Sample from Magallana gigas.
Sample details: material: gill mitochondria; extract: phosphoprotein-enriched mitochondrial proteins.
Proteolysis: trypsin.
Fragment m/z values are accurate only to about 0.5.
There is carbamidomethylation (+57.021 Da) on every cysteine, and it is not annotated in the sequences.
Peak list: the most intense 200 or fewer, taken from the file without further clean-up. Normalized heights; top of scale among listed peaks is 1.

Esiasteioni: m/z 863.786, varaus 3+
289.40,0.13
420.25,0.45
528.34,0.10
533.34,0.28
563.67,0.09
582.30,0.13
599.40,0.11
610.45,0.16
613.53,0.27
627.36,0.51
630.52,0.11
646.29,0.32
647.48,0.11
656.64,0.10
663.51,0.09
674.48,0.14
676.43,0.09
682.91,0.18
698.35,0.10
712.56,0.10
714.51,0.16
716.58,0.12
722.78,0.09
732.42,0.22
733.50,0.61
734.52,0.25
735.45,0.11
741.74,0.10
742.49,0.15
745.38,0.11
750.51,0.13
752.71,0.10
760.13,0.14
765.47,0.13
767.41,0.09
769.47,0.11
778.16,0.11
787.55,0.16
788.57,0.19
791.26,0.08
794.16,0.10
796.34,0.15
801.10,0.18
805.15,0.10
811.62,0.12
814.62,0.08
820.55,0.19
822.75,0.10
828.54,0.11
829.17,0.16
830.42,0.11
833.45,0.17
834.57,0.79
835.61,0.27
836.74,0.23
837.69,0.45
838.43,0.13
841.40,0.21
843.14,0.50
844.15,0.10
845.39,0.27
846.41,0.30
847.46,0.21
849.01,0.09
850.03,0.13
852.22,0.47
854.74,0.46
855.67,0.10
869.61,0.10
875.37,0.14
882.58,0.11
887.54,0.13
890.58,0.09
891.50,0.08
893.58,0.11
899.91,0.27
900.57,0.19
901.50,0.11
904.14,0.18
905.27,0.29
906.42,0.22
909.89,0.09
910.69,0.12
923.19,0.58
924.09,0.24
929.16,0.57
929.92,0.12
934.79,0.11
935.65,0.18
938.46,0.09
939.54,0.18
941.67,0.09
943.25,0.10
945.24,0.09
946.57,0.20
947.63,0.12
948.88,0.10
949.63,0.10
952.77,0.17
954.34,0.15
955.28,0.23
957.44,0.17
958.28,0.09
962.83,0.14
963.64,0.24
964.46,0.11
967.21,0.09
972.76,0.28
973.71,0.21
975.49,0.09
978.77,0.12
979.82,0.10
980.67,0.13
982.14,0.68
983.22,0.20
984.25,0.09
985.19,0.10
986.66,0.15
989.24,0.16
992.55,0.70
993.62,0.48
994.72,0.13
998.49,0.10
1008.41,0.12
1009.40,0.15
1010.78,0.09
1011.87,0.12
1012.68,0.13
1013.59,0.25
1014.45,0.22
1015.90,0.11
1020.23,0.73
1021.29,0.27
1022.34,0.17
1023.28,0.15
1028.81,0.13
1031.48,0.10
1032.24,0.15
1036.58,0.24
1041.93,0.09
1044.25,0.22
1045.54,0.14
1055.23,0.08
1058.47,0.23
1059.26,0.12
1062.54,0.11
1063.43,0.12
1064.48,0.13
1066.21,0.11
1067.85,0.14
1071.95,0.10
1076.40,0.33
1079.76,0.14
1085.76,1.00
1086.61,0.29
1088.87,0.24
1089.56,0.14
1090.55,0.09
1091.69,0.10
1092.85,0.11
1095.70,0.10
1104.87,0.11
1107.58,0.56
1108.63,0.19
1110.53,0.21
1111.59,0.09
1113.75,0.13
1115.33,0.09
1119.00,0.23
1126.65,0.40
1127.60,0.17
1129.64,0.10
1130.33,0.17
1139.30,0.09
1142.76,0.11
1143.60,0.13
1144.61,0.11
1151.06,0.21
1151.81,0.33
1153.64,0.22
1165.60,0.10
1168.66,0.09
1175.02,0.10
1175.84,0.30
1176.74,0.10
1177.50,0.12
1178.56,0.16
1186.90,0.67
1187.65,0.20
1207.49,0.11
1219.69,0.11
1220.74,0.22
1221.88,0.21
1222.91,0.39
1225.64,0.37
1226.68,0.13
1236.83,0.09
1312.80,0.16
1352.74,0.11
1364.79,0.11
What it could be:
* ADVQNVSGELIVSGLDSATSLIMAAK (prob. 0.99)
Modified residues: none
Chemical formula: C110H189N29O40S
Explained intensity: 31%
Bonds covered: 15 of 25
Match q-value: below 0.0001
Neutral mass: 2588.336 Da
Ion assignments: 1085.76: b22²⁺, 834.57: y8, 1020.23: b21-H2O²⁺, 992.55: y10, 982.14: y20²⁺, 1186.90: b24²⁺, 733.50: y7, 929.16: b19²⁺, 1107.58: y11, 627.36: b6, 843.14: b17²⁺, 993.62: y10 iso1, 420.25: y4, 1126.65: b11, 1225.64: b12, 646.29: y6, 533.34: y5, 835.61: y8 iso1, 734.52: y7 iso1, 1013.59: b10, 1220.74: y12, 732.42: y15²⁺, 1108.63: y11 iso1, 682.91: y14²⁺, 1127.60: b11 iso1, 1226.68: b12 iso1, 1364.79: y14, 647.48: y6 iso1, 528.34: b5